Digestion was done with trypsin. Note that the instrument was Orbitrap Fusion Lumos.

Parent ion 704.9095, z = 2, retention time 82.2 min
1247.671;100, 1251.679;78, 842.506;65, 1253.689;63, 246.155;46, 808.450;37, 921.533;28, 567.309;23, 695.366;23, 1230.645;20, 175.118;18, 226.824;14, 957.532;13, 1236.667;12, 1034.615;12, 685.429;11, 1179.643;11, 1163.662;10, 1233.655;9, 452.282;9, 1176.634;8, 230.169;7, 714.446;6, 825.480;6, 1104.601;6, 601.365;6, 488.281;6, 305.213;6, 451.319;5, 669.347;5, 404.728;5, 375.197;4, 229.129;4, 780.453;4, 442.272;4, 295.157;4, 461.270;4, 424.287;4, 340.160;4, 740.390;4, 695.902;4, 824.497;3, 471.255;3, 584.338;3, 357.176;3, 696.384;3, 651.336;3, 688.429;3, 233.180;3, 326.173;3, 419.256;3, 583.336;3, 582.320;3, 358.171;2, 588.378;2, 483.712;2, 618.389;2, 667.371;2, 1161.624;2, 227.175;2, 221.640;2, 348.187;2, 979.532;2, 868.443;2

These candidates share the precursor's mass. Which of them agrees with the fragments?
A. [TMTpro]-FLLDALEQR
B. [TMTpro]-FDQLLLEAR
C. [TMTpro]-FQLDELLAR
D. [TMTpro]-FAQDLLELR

Candidate B. Counting the matched b and y ions gives 3 for A, 15 for B, 7 for C and 3 for D.

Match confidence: secure
Ion assignments: 175.118: y1 | 227.175: int. LL | 229.129: y2-NH3 | 246.155: y2 | 305.213: whole tag | 357.176: int. DQL | 358.171: y3-NH3 | 375.197: y3 | 424.287: a1 | 452.282: b1 | 471.255: y4-NH3 | 488.281: y4 | 567.309: b2 | 584.338: y5-NH3 | 601.365: y5 | 667.371: a3 | 695.366: b3 | 695.902: precursor-H2O 2+ | 714.446: y6 | 780.453: a4 | 808.450: b4 | 824.497: y7-H2O | 825.480: y7-NH3 | 842.506: y7 | 921.533: b5 | 957.532: y8 | 1034.615: b6 | 1163.662: b7
Likely co-fragmented peptide: [TMTpro]-NYSAQEAFDMGMVNAVVPHK[TMTpro]/4 at m/z 704.87, with 451.319: y1 | 582.320: b2 | 588.378: y2 | 669.347: b3 | 685.429: y3 | 740.390: b4 | 868.443: b5